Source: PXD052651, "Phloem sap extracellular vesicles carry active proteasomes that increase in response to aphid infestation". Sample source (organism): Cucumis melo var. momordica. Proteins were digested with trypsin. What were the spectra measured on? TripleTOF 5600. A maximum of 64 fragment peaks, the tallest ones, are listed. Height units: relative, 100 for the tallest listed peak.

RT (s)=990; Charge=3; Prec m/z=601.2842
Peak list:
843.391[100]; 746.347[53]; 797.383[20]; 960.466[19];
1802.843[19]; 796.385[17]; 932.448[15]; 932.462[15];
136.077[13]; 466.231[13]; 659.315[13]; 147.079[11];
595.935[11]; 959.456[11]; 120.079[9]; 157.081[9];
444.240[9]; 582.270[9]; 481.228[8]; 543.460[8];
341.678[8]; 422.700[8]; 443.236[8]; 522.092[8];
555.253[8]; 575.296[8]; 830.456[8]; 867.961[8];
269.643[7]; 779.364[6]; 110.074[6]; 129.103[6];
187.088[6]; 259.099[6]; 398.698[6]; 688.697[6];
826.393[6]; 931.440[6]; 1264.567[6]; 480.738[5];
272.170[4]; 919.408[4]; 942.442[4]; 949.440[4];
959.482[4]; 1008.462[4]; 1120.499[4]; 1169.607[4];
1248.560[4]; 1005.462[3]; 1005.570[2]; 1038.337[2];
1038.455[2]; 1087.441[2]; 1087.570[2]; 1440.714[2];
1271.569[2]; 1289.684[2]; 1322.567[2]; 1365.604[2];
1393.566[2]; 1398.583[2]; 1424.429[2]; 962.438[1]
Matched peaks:
y2 272.170
y4 443.236
y6 659.315
y7 746.347
y8 843.391
y10 1120.499
y12 1264.567
b4^2 269.643
b6^2 341.678
b7 796.385
b7^2 398.698
b8 959.456
y5-NH3 555.253
b7-NH3 779.364
H immonium 110.074
F immonium 120.079
Y immonium 136.077
Best candidate: RFPHSGNYPSSEGNPR, 99%
Calculated mass: 1800.8292 Da
Precursor mass error: +0.9 ppm
Share of listed intensity explained: 48%
Backbone bonds with an ion: 8 of 15
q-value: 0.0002
Order not shown by the fragments: R1-H4, S5-G6, S11-E12, G13-N14, P15-R16